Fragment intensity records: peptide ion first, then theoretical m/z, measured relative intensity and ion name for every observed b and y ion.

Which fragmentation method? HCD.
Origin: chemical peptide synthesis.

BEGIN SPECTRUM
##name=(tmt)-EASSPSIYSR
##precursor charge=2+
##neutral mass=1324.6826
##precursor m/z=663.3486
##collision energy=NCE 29
peak_mz, intensity, label
175.119, 589, y1
359.213, 879, b1
430.250, 350, b2
517.282, 270, b3
604.314, 380, b4
722.383, 330, y6
788.399, 470, b6
809.415, 290, y7
896.447, 559, y8
901.483, 999, b7
967.484, 869, y9
1064.546, 350, b8
1151.578, 460, b9
END SPECTRUM

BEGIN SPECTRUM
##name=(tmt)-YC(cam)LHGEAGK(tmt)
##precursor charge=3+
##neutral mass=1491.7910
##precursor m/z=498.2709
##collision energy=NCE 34
peak_mz, intensity, label
252.671, 20, y3++
376.276, 120, y1
393.234, 60, b1
402.207, 480, b4++
414.232, 170, y6++
430.718, 430, b5++
433.297, 390, y2
495.239, 360, b6++
504.334, 599, y3
530.758, 100, b7++
553.264, 460, b2
633.377, 290, y4
666.348, 719, b3
690.398, 999, y5
803.407, 60, b4
827.457, 60, y6
END SPECTRUM

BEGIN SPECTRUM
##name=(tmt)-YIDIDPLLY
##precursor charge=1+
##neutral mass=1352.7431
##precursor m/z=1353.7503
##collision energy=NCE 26
peak_mz, intensity, label
393.234, 40, b1
505.302, 20, y4
506.318, 50, b2
621.345, 180, b3
734.429, 140, b4
848.440, 10, y7
849.456, 999, b5
946.508, 30, b6
1059.592, 140, b7
1172.676, 230, b8
END SPECTRUM

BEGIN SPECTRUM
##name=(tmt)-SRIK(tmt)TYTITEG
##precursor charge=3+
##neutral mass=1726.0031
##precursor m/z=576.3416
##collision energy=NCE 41
peak_mz, intensity, label
205.082, 106, y2
237.155, 106, b2++
306.130, 197, y3
317.202, 45, b1
472.326, 45, b4++
473.303, 91, b2
522.850, 121, b5++
586.387, 45, b3
604.382, 363, b6++
654.906, 999, b7++
711.448, 212, b8++
761.971, 76, b9++
END SPECTRUM

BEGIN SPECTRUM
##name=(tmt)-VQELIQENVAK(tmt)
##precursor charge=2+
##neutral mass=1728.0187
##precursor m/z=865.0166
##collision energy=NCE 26
peak_mz, intensity, label
329.239, 879, b1
376.276, 869, y1
447.313, 809, y2
457.297, 420, b2
546.381, 220, y3
586.340, 719, b3
660.424, 579, y4
699.424, 849, b4
700.901, 60, y10++
789.467, 490, y5
812.508, 999, b5
917.525, 879, y6
940.567, 410, b6
1030.609, 579, y7
1069.609, 400, b7
1143.693, 400, y8
1183.652, 240, b8
1272.736, 250, y9
1282.720, 370, b9
1353.758, 340, b10
1400.795, 519, y10
END SPECTRUM

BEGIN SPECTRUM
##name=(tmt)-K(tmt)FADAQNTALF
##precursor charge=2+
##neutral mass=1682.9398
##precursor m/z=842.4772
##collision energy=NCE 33
peak_mz, intensity, label
166.086, 30, y1
279.170, 80, y2
496.302, 50, b5++
560.332, 240, b6++
587.428, 50, b1
617.353, 529, b7++
667.877, 999, b8++
703.396, 939, b9++
734.497, 30, b2
759.938, 290, b10++
805.534, 20, b3
920.561, 110, b4
991.598, 50, b5
1119.656, 80, b6
1233.699, 40, b7
1334.747, 30, b8
1405.784, 20, b9
END SPECTRUM

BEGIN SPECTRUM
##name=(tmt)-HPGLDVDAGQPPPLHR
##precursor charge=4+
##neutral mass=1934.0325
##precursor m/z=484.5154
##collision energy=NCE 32
peak_mz, intensity, label
175.119, 70, y1
261.155, 50, b3++
261.661, 60, y4++
310.187, 260, y5++
312.178, 20, y2
317.697, 40, b4++
358.714, 300, y6++
367.229, 310, b1
375.211, 350, b5++
424.745, 130, b6++
482.258, 999, b7++
517.777, 300, b8++
521.303, 50, b3
522.315, 350, y4
546.288, 230, b9++
610.317, 70, b10++
619.367, 440, y5
634.387, 40, b4
716.420, 490, y6
749.414, 90, b5
848.483, 30, b6
963.510, 30, b7
1091.568, 50, b9
END SPECTRUM

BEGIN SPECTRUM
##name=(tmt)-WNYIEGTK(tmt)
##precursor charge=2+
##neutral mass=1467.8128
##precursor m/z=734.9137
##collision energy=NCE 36
peak_mz, intensity, label
376.276, 483, y1
416.250, 612, b1
477.323, 193, y2
530.292, 644, b2
534.345, 999, y3
663.387, 838, y4
693.356, 774, b3
776.472, 580, y5
806.440, 580, b4
935.482, 580, b5
939.535, 354, y6
992.504, 129, b6
1053.578, 612, y7
1093.552, 161, b7
END SPECTRUM

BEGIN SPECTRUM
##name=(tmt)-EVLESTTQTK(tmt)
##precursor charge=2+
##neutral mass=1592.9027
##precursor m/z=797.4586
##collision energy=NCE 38
peak_mz, intensity, label
359.213, 999, b1
376.276, 390, y1
458.281, 669, b2
477.323, 320, y2
571.365, 360, b3
605.382, 160, y3
700.408, 350, b4
706.430, 180, y4
787.440, 160, b5
807.477, 130, y5
888.488, 80, b6
894.509, 230, y6
989.535, 50, b7
1023.552, 150, y7
1117.594, 50, b8
1136.636, 140, y8
1218.641, 40, b9
1235.704, 90, y9
END SPECTRUM